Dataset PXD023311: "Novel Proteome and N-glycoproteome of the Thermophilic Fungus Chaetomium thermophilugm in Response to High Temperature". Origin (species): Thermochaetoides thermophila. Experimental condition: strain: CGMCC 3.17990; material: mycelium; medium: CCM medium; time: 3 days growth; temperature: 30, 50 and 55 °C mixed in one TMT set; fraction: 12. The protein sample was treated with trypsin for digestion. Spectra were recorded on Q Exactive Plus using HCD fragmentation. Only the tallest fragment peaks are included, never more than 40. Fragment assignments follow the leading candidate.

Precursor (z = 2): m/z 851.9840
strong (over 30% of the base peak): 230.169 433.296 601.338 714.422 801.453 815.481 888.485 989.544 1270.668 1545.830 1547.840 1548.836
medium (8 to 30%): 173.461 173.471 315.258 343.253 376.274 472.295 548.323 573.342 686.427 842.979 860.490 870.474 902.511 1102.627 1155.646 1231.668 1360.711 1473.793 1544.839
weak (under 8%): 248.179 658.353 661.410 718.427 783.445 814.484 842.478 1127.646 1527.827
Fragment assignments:
  230.169 cleaved tag
  315.258 a1
  343.253 b1
  376.274 y1
  433.296 y2
  472.295 b2
  548.323 y3
  573.342 a3
  601.338 b3
  661.410 y4
  686.427 a4
  714.422 b4
  718.427 y5
  783.445 b5-H2O
  801.453 b5
  815.481 y6
  842.979 prec-H2O^2
  860.490 a6
  870.474 b6-H2O
  888.485 b6
  902.511 y7
  989.544 y8
  1102.627 y9
  1127.646 a9
  1155.646 b9
  1231.668 y10
  1270.668 b10
  1360.711 y11
Match: [TMT6plex]-LEEISSPGLDGK[TMT6plex], high
Modified residues: a TMT 6/10/11-plex tag on the N-terminus and a TMT 6/10/11-plex tag on K12; Chemical formula: C69[13C]8H129N15[15N]2O25; Calculated monoisotopic mass: 1701.9555 Da; Error: -1.2 ppm; Matched intensity: 80%; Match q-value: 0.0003; Species: Chaetomium thermophilum